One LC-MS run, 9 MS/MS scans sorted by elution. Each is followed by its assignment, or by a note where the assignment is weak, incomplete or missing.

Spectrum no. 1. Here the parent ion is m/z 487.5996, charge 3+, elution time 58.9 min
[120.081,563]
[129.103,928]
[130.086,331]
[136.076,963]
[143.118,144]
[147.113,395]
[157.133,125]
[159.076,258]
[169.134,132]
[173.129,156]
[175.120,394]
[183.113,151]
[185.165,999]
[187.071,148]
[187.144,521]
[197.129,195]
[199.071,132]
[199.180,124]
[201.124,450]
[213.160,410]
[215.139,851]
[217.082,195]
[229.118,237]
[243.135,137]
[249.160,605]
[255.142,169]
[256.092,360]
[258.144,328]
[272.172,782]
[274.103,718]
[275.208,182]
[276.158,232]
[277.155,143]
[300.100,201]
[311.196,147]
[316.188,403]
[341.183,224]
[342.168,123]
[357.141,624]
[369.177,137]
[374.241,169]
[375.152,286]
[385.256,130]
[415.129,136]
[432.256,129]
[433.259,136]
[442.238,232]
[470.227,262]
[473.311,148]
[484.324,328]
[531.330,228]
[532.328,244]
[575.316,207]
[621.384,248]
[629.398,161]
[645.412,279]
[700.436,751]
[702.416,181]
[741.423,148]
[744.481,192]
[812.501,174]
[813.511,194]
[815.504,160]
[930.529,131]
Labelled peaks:
y1	147.11
y2	275.21
y6	702.42
y7	815.50
y8	930.53
b2	213.16
y1-H2O	129.10
y1-NH3	130.09
a2	185.17
First choice: LVEGMDLNEAIKK via the M+1 peak
Chance of being right: 90%
Mods: none; Measured neutral mass: 1459.777 Da (M+1 peak)

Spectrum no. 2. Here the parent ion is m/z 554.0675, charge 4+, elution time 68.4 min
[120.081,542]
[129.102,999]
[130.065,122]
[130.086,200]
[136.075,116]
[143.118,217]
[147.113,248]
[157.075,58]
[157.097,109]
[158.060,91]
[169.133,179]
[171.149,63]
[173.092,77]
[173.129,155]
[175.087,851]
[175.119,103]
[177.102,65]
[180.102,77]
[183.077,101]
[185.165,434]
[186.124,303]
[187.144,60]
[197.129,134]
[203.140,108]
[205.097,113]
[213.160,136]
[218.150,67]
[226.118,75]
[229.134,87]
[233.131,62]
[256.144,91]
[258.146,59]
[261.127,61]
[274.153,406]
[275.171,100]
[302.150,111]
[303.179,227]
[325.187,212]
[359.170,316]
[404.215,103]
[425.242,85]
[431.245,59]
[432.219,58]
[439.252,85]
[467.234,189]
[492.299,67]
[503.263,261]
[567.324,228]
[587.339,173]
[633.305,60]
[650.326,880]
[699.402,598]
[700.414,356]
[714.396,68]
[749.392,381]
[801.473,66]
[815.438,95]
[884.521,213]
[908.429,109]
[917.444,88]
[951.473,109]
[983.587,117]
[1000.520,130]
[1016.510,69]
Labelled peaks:
y1	147.11
y2	218.15
y3	275.17
y4	404.22
y7	699.40
y9	884.52
y10	983.59
y10++	492.30
b2	213.16
b9	1016.51
y1-H2O	129.10
y1-NH3	130.09
y3-NH3	258.15
a2	185.17
First choice: VLM(ox)INKDEGLVVGKPVVEGAK via the M+2 peak
Chance of being right: 90%
Mods: oxidation on M3; Measured neutral mass: 2212.241 Da (M+2 peak)

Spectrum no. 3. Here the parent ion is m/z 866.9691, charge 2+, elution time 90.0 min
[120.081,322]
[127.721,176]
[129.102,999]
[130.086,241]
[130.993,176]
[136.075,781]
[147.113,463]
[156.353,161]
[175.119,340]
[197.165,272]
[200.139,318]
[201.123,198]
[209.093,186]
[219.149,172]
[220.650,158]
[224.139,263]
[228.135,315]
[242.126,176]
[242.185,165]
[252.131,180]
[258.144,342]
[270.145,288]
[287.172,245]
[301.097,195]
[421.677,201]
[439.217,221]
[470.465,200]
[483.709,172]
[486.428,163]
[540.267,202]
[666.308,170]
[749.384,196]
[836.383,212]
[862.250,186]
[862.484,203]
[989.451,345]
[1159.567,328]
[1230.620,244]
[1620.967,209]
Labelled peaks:
y1	147.11
y3	439.22
y4	540.27
y9	989.45
y11	1159.57
y12	1230.62
b2	242.19
y1-H2O	129.10
y1-NH3	130.09
y2-H2O	258.14
int. GIG	228.14
imm F	120.08
imm Y	136.08
First choice: KLFLAGIGSAAYTYEK via the M+1 peak
Chance of being right: 90%
Mods: none; Measured neutral mass: 1731.924 Da (M+1 peak)

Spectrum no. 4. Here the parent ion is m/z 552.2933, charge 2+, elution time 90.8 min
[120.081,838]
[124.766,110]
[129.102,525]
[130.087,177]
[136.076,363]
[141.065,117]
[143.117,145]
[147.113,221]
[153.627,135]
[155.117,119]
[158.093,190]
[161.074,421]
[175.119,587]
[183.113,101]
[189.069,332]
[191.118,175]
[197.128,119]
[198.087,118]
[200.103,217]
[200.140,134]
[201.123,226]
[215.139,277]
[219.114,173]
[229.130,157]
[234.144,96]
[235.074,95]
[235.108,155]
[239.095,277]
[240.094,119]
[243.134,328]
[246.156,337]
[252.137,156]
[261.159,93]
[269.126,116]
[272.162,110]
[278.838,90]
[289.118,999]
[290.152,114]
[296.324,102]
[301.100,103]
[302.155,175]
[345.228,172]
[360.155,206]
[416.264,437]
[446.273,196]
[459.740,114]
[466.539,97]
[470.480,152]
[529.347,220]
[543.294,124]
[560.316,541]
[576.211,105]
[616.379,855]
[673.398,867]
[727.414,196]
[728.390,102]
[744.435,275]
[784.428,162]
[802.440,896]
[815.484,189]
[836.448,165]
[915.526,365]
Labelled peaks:
y1	175.12
y2	246.16
y4	446.27
y5	560.32
y6	673.40
y7	802.44
y8	915.53
b2	189.07
b3	302.16
y1-NH3	158.09
y2-NH3	229.13
y7-H2O	784.43
a2	161.07
p-H2O++	543.29
int. SIA	272.16
First choice: GMIELNSIAR
Chance of being right: 99%
Mods: none; Error: -7.6 ppm; Measured neutral mass: 1102.572 Da

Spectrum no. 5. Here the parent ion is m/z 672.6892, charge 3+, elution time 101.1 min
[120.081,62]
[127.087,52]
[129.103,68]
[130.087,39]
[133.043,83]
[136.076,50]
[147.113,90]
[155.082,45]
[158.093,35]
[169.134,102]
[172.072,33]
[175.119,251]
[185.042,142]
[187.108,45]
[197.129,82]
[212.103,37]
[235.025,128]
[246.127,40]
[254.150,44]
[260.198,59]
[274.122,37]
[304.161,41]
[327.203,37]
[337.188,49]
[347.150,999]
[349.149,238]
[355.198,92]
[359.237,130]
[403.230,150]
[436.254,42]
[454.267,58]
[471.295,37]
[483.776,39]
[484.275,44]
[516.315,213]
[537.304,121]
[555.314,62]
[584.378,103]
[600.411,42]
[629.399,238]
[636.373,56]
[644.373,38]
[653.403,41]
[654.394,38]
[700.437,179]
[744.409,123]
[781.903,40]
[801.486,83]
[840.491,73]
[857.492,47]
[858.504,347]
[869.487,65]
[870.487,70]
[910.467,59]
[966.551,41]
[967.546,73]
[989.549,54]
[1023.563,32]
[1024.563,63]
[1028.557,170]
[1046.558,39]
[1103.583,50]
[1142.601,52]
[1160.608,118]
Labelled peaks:
y1	147.11
y2	260.20
y4	471.30
b7	870.49
b8	967.55
b8++	484.28
y1-H2O	129.10
y1-NH3	130.09
y4-NH3	454.27
b2-H2O	197.13
imm Y	136.08
First choice: TLAKRYHPDQYGNNPLK via the M+1 peak
Chance of being right: 70%
Measured neutral mass: 2015.046 Da (M+1 peak)

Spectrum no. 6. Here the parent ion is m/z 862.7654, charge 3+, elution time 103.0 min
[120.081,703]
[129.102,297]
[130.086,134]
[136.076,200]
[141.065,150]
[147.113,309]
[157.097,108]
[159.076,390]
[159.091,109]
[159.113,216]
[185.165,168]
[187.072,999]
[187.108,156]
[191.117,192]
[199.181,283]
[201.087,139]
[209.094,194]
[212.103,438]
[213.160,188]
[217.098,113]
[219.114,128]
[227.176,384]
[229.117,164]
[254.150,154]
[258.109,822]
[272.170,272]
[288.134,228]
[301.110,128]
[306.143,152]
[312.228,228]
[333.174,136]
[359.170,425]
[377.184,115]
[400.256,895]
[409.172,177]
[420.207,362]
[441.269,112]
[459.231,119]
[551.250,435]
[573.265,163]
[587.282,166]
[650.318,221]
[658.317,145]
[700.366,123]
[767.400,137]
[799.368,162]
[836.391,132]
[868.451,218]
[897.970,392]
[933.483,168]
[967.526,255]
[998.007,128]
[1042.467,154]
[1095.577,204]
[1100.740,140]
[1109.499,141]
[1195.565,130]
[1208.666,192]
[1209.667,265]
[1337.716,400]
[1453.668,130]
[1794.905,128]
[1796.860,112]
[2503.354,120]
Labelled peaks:
y1	147.11
y4	400.26
y7	767.40
y8	868.45
y9	967.53
y10	1095.58
y11	1208.67
y12	1337.72
y16	1794.91
y16++	897.97
y17++	933.48
y18++	998.01
b2	187.07
b3	258.11
y1-H2O	129.10
y1-NH3	130.09
b6-H2O	573.27
a2	159.08
int. GV	157.10
int. SV-CO	159.11
int. SV	187.11
int. AF-CO	191.12
int. EA	201.09
int. PN	212.10
int. AF	219.11
int. VE	229.12
int. PGV	254.15
int. AFS-H2O	288.13
int. AFS	306.14
int. PNF	359.17
int. PNFVE	587.28
int. PNFVEL	700.37
imm F	120.08
y11 M+1	1209.67
First choice: GEAFSVEAPNFVELQVTHTEPGVK via the M+1 peak
Chance of being right: 99%
Mods: none; Measured neutral mass: 2585.274 Da (M+1 peak)

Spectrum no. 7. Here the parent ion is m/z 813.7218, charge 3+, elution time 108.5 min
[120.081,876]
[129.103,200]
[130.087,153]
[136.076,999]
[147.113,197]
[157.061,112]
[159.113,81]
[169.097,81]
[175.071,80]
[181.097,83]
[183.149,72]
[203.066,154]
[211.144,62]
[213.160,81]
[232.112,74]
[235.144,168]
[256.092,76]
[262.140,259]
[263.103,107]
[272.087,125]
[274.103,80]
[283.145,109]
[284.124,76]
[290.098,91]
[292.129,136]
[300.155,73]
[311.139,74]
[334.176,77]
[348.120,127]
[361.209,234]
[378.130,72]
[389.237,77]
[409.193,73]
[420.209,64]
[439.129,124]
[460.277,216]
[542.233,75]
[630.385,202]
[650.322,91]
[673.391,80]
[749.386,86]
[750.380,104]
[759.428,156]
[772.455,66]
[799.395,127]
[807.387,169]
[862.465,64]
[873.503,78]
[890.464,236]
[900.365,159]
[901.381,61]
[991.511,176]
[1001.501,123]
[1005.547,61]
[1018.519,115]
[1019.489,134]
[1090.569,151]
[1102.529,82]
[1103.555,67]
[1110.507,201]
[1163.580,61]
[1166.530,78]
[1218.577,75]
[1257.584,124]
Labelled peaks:
y1	147.11
y2	262.14
y3	361.21
y4	460.28
y6	630.39
y7	759.43
y8	890.46
y9	1018.52
b2	203.07
b3	290.10
b9	900.37
b11	1110.51
b12	1257.58
y1-H2O	129.10
y1-NH3	130.09
y9-NH3	1001.50
y10-H2O	1163.58
b3-H2O	272.09
a2	175.07
p-H2O+++	807.39
int. PI-CO	183.15
int. PI	211.14
int. LV	213.16
int. FY-CO	283.15
int. YQ	292.13
int. EGL	300.16
int. FY	311.14
imm F	120.08
imm Y	136.08
First choice: SDSVDATHSPIFYQMEGLVVDK via the M+1 peak
Chance of being right: 99%
Mods: none; Measured neutral mass: 2438.144 Da (M+1 peak)

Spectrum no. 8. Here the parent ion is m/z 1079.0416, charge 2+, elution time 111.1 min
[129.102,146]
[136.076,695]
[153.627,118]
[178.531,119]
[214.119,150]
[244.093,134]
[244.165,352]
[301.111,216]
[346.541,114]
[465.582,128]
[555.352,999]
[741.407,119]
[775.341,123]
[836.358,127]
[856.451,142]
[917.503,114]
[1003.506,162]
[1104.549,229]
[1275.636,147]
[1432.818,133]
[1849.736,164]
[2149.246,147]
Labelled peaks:
y2	244.17
y5	555.35
y7	741.41
y8	856.45
y9	1003.51
y10	1104.55
b2	214.12
y1-H2O	129.10
int. NE	244.09
imm Y	136.08
First choice: VNEGYYTLITFN(deam)ADPTLPK
Chance of being right: 90%
Mods: deamidation on N12; Error: +0.4 ppm; Measured neutral mass: 2156.069 Da

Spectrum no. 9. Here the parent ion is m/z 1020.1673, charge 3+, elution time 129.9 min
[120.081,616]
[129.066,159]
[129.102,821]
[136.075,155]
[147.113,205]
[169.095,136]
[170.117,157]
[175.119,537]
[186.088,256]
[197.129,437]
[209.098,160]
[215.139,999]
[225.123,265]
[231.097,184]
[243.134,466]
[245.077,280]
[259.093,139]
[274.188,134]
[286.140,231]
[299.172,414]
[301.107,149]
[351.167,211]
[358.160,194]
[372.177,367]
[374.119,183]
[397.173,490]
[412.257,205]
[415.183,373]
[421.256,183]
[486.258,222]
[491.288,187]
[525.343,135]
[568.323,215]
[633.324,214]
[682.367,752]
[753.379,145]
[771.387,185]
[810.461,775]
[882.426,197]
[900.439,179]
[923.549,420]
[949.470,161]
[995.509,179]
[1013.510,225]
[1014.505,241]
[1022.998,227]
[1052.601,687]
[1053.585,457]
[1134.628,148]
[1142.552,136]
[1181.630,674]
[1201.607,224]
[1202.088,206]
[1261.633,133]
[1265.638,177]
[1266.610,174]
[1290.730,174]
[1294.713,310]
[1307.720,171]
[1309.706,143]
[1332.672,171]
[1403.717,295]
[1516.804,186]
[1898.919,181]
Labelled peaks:
y1	175.12
y2	274.19
y3	421.26
y4	568.32
y5	682.37
y6	810.46
y7	923.55
y8	1052.60
y9	1181.63
y10	1294.71
y15++	949.47
y16++	1023.00
y20++	1265.64
b2	243.13
b4	415.18
b7	771.39
b8	900.44
b9	1013.51
b11	1261.63
b2-H2O	225.12
b4-H2O	397.17
b7-H2O	753.38
b8-H2O	882.43
b9-H2O	995.51
a2	215.14
int. TE	231.10
int. DE	245.08
int. EE	259.09
int. IGD	286.14
int. DEI	358.16
int. ELE	372.18
int. EED	374.12
int. IKDE	486.26
imm F	120.08
b9 M+1	1014.51
First choice: EIGDIKDEIFTEEDELEEIKNFFVR via the M+1 peak
Chance of being right: 99%
Mods: none; Measured neutral mass: 3057.480 Da (M+1 peak)

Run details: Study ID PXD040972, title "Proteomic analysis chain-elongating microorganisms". Conditions of this sample: organism: Clostridium kluyveri-dominated enrichment culture; material: cell pellet; medium: mineral medium. Cleaved with trypsin. Spectra were acquired by HCD fragmentation; the instrument was Q Exactive.